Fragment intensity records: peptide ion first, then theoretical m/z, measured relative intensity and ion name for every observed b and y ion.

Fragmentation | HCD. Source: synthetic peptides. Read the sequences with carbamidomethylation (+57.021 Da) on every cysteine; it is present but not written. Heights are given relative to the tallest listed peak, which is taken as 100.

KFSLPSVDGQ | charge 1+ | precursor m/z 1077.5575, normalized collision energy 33
147.076 6 y1
204.098 5 y2
276.171 4 b2
319.125 5 y3
363.203 3 b3
418.193 5 y4
476.287 15 b4
505.225 4 y5
573.340 2 b5
602.278 100 y6
660.372 3 b6
715.362 10 y7
759.440 9 b7
874.467 13 b8
931.488 3 b9

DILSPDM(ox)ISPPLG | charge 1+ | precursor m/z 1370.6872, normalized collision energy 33
229.118 2 b2
286.176 13 y3
342.202 2 b3
383.229 100 y4
429.234 3 b4
470.261 5 y5
788.349 6 b7
901.434 3 b8
942.460 2 y9
988.466 2 b9
1029.492 1 y10

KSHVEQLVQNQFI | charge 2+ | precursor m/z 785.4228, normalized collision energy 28
132.102 13 y1
216.134 4 b2
279.170 36 y2
353.193 3 b3
355.185 3 b6 2+
407.229 8 y3
411.727 11 b7 2+
452.262 27 b4
461.261 15 b8 2+
521.272 7 y4
525.291 28 b9 2+
581.304 18 b5
582.312 48 b10 2+
646.341 100 b11 2+
649.330 12 y5
709.363 16 b6
719.875 56 b12 2+
748.399 4 y6
822.447 40 b7
861.483 3 y7
921.515 74 b8
1049.574 40 b9
1163.617 20 b10
1291.675 14 b11

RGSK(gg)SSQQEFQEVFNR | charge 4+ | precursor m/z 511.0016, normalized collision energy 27
175.119 6 y1
218.619 4 y3 2+
268.153 5 y4 2+
289.162 13 y2
315.670 2 b5 2+
359.186 2 b6 2+
396.704 2 y6 2+
423.215 5 b7 2+
436.230 100 y3
487.244 12 b8 2+
502.903 1 b12 3+
535.299 43 y4
551.765 44 b9 2+
598.788 2 y9 2+
625.300 32 b10 2+
630.332 3 b5
664.341 44 y5
689.329 21 b11 2+
717.364 2 b6
753.850 22 b12 2+
792.400 7 y6
845.422 7 b7
973.481 3 b8
1102.524 5 b9
1249.592 2 b10

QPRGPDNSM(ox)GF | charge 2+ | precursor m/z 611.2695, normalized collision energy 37
166.086 100 y1
223.108 81 y2
370.143 20 y3
382.220 8 b3
439.241 8 b4
528.730 12 b10 2+
536.294 15 b5
547.240 10 y10 2+
651.321 66 b6
765.364 43 b7
852.396 34 b8
1093.473 8 y10